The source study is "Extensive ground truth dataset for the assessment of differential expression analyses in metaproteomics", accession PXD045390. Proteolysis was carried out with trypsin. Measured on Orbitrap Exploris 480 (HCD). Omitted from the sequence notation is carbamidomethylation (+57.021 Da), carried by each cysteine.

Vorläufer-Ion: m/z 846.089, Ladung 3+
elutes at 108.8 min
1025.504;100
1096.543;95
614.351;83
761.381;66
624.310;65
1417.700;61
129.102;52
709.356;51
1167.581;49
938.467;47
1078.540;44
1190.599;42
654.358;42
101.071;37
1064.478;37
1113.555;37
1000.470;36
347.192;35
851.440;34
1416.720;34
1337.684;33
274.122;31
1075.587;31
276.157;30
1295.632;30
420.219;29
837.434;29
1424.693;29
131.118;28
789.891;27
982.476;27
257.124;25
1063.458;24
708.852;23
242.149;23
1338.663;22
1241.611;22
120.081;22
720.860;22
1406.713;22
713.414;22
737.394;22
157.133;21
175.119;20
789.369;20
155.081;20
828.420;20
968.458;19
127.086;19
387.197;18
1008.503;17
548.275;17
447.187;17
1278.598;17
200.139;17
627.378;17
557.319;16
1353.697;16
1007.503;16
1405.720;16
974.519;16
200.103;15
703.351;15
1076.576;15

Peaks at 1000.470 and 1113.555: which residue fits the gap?
Taking the difference yields 113.085, in agreement with leucine or isoleucine (L/I), residue mass 113.084.

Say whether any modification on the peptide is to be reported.
No modifications to list.

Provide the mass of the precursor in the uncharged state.
Taking the proton mass 1.00728 off the m/z and then multiplying by 3 gives 2535.245 Da.

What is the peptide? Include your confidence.
NPGPPFTTSTLQQAASSNLGFSASR - 0.99

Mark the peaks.
Imm-Q = 101.071, Imm-F = 120.081, y(1) = 175.119, y(4) = 420.219, y(6) = 624.310, y(14)-H2O 2+ = 703.351, y(7) = 737.394, y(8) = 851.440, y(9) = 938.467, b(10) = 1000.470, y(10) = 1025.504, y(11) = 1096.543, b(11) = 1113.555, y(12) = 1167.581, b(12) = 1241.611, y(13)-NH3 = 1278.598, y(13) = 1295.632
Probable second peptide in the scan: LGPSFDTNFVGPIAKE (2+), giving y(2) = 276.157, y(3) = 347.192, y(6) = 614.351, y(7) = 713.414, y(11) = 1190.599, b(14) = 1416.720